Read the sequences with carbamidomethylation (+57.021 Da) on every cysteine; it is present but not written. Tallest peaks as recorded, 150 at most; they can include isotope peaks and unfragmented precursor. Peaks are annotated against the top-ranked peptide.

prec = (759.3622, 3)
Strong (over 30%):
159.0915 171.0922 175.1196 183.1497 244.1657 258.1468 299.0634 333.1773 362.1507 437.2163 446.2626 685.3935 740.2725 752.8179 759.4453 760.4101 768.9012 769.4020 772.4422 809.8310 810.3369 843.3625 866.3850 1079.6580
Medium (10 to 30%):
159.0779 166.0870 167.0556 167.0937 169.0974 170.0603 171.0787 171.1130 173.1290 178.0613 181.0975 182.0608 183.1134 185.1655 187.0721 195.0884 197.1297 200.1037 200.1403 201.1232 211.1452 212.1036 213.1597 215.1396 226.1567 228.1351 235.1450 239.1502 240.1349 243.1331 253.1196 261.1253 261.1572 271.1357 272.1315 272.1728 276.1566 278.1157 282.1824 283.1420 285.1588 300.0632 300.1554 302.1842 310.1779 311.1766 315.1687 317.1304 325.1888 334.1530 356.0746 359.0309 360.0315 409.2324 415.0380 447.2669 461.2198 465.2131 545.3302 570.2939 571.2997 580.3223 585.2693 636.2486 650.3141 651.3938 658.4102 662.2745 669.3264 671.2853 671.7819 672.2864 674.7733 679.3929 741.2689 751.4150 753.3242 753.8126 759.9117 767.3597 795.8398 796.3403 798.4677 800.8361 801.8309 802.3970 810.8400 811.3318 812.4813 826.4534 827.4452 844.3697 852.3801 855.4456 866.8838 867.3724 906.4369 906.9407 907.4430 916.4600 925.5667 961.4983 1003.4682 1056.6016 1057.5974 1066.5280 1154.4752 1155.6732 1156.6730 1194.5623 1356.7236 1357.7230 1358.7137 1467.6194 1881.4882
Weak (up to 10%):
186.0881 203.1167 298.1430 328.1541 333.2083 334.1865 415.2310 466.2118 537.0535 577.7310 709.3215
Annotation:
276.1566 y2
333.1773 y3
167.0937 y3 2+
446.2626 y4
545.3302 y5
658.4102 y6
772.4422 y7
768.9012 y14 2+
906.4369 y16 2+
650.3141 y17 3+
1003.4682 y18 2+
328.1541 b3
465.2131 b4
740.2725 b6
671.2853 b12 2+
752.8179 b13 2+
809.8310 b14 2+
866.3850 b15 2+
258.1468 y2-H2O
315.1687 y3-H2O
253.1196 b2-H2O
662.2745 b12-H2O 2+
800.8361 b14-H2O 2+
243.1331 a2
300.1554 a3
437.2163 a4
447.2669 y4 iso1
466.2118 b4 iso1
671.7819 b12 2+ iso1
672.2864 b12 2+ iso2
741.2689 b6 iso1
753.3242 b13 2+ iso1
769.4020 y14 2+ iso1
810.3369 b14 2+ iso1
810.8400 b14 2+ iso2
866.8838 b15 2+ iso1
906.9407 y16 2+ iso1
907.4430 y16 2+ iso2
Matches:
- (fo)-IEGHCDERGTSAYNLVLGEK (0.85)
Mods: formylation on the N-terminus
Formula: C95H150N28O35S
Theoretical neutral mass: 2275.0539 Da
Matched intensity: 35%
Backbone bonds with an ion: 11 of 19
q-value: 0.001
Protein: Peptidoglycan-associated protein (pal, A0A0K2GHI3)

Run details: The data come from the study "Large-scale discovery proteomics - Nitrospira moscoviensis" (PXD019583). Sample source (organism): Nitrospira moscoviensis. enzyme=trypsin. The spectra were recorded on Q Exactive.